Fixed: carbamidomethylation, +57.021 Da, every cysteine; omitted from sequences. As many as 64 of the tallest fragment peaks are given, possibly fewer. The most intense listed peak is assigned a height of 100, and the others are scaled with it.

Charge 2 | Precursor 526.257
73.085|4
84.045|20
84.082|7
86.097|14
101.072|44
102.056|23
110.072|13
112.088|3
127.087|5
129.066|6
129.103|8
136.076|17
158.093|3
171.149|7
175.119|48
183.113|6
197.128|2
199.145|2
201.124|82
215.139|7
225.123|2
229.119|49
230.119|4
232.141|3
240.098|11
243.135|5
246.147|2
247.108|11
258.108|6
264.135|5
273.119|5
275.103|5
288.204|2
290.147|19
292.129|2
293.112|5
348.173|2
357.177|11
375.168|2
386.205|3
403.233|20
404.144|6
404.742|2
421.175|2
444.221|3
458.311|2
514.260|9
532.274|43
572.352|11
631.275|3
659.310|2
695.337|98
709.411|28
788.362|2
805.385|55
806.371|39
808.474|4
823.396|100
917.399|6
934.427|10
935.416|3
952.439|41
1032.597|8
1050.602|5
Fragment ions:
  84.045 E-H2O immonium
  86.097 L/I immonium
  101.072 Q immonium
  102.056 E immonium
  112.088 R-NH3 immonium
  136.076 Y immonium
  158.093 y1-NH3
  175.119 y1
  201.124 a2
  215.139 int(EL-CO)
  225.123 int(EL-H2O)
  229.119 b2
  240.098 int(EQ-H2O)
  243.135 int(EL)
  258.108 int(EQ)
  264.135 int(QY-CO)
  273.119 y2-NH3
  275.103 int(YE-H2O)
  290.147 y2
  292.129 int(QY)
  293.112 int(YE)
  348.173 y5 2+
  357.177 b3
  386.205 y3-NH3
  403.233 y3
  421.175 int(EQY)
  514.260 y4-H2O
  532.274 y4
  631.275 b5-H2O
  695.337 y5
  805.385 y6-H2O
  806.371 y6-NH3
  823.396 y6
  934.427 y7-H2O
  935.416 y7-NH3
  952.439 y7
Proposed peptides:
1. VEQYELDR, secure, 99%
Elemental formula: C45H70N12O17 | Backbone bonds with an ion: 7 of 7 | Measured neutral mass: 1050.499 Da | Order not fixed by the main ion series: none

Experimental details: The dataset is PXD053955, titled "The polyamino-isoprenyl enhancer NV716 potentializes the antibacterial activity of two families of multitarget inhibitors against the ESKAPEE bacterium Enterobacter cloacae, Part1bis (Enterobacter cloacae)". This sample is of Enterobacter cloacae origin. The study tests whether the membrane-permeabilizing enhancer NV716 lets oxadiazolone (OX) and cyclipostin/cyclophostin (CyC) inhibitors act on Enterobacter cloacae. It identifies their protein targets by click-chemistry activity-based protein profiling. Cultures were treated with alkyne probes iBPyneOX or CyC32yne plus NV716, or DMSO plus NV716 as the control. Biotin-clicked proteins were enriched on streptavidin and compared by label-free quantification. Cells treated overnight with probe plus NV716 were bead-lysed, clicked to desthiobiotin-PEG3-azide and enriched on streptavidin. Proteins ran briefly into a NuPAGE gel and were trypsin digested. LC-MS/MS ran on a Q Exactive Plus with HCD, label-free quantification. Experimental condition: strain: ATCC 23355; material: cell lysate; extract: streptavidin enrichment of click-labelled proteins. Proteins were digested with trypsin. Recorded on Q Exactive Plus. Fragments with a clear isotope pattern were recalculated as singly charged ions.